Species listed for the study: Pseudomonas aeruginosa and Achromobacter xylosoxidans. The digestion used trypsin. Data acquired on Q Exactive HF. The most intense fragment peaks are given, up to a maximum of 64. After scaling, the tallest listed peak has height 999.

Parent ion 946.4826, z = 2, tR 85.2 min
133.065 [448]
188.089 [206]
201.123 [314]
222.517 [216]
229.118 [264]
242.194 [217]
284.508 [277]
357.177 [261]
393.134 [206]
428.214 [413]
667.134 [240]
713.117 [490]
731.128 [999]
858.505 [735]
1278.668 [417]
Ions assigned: 858.505 y8; 1278.668 y11; 229.118 b2; 357.177 b3; 428.214 b4; 201.123 a2
Sequence: DIQAWEYQPLGPFLSK, very likely
Monoisotopic mass: 1890.9516 Da; Error: -0.5 ppm; Matched intensity: 42%; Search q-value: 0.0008; Precursor neutral mass: 1890.951 Da; Order taken from the database: D1-I2, E6-Q8, P9-K16